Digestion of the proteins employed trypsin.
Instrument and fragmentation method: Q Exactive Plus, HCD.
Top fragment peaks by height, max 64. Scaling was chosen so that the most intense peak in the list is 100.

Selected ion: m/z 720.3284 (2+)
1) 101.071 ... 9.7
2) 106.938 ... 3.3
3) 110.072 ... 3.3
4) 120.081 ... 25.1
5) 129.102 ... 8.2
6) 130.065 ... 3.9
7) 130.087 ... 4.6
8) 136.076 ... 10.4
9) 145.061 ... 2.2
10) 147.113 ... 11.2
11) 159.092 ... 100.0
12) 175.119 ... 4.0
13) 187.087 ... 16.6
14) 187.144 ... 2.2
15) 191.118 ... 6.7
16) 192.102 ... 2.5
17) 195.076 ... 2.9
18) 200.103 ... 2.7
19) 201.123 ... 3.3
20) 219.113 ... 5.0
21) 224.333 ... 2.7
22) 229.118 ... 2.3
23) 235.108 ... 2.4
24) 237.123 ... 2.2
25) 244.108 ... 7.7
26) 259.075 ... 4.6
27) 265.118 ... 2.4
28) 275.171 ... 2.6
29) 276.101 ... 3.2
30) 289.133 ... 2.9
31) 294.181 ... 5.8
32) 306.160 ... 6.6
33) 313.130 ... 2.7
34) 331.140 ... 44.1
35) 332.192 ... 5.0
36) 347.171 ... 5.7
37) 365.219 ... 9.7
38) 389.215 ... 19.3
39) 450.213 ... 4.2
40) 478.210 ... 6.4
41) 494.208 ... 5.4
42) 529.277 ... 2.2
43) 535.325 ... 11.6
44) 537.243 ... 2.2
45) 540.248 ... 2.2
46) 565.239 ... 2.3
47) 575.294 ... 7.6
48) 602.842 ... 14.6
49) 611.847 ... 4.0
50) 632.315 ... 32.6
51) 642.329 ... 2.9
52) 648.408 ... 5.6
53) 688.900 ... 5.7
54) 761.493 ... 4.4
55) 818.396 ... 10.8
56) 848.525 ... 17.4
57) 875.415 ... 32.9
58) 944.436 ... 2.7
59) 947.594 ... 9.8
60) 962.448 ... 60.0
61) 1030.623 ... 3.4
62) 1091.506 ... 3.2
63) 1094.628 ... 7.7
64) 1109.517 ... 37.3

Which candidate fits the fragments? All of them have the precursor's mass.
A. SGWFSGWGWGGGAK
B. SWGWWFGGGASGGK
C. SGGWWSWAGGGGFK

Answer: A
The b and y ions that match come to 14 for A, 3 for B and 3 for C.

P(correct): 99%
Assigned peaks:
ion	m/z
F immonium	120.081
y1-H2O+	129.102
y1-NH3+	130.087
b2+	145.061
y1+	147.113
W immonium	159.092
y2-NH3+	201.123
int FS	235.108
int GW	244.108
y3+	275.171
b3-H2O+	313.130
b3+	331.140
y4+	332.192
y5+	389.215
a4+	450.213
b4+	478.210
a5+	537.243
b5+	565.239
y6+	575.294
y7+	632.315
y8+	818.396
y9+	875.415
y10-H2O+	944.436
y10+	962.448
y11-H2O+	1091.506
y11+	1109.517
Probable second peptide in the scan: FAQM[+15.9949]VSLIGIAFK [z=2] - b2+ 219.113, y2+ 294.181, b3+ 347.171, y3+ 365.219, b4+ 494.208, y5+ 535.325, y6+ 648.408, y7+ 761.493, y8+ 848.525, y9+ 947.594, y10+ 1094.628